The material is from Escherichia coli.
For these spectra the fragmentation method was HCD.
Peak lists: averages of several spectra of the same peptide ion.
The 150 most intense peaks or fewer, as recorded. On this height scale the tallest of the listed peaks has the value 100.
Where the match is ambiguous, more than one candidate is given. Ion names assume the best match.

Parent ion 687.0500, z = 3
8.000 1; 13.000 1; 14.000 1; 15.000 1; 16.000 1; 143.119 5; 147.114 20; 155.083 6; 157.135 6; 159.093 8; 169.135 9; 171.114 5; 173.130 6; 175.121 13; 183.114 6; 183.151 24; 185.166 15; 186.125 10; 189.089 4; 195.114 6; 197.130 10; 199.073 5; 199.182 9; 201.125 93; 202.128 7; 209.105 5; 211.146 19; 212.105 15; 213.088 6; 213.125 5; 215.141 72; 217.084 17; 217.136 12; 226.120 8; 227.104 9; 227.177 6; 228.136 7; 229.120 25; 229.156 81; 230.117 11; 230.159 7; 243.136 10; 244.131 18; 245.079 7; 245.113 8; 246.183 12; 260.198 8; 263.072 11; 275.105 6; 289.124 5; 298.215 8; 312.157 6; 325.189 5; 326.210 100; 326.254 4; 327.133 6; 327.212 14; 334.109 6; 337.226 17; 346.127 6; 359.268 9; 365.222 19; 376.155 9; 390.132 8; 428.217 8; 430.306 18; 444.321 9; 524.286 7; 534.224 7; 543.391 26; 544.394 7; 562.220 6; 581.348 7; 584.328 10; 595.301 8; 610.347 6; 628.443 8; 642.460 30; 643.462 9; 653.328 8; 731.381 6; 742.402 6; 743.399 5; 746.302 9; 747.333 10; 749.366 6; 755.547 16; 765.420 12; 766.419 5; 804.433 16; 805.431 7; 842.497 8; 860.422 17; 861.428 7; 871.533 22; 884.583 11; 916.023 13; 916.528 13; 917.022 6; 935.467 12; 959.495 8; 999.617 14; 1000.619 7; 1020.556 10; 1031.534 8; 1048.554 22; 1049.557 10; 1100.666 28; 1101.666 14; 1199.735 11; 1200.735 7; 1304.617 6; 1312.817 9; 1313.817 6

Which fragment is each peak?
147.114: y1, 246.183: y2, 359.268: y3, 430.306: y4, 543.391: y5, 642.460: y6, 755.547: y7, 884.583: y8, 999.617: y9, 1100.666: y10, 1199.735: y11, 1312.817: y12, 842.497: y16^2+, 916.023: y17^2+, 229.120: b2, 376.155: b3, 562.220: b5, 747.333: b7, 860.422: b8, 959.495: b9, 1304.617: b12, 229.156: y2-NH3, 312.157: b3-CH4SO, 201.125: a2, 534.224: a5, 298.215: internal IAL, 334.109: internal M[Oxidation]DA, 346.127: internal TDE, 202.128: a2 isotope, 230.159: y2-NH3 isotope, 544.394: y5 isotope, 643.462: y6 isotope, 861.428: b8 isotope, 916.528: y17^2+ isotope, 917.022: y17^2+ 2nd isotope, 1000.619: y9 isotope, 1101.666: y10 isotope, 1200.735: y11 isotope, 1313.817: y12 isotope

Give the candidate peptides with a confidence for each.
DIM[Oxidation]DAGKLVTDELVIALVK, probability 0.99

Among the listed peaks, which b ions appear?
b2, b3, b5, b7, b8, b9 and b12.

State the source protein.
Adenylate kinase (adk, P69441), residues 51 to 69.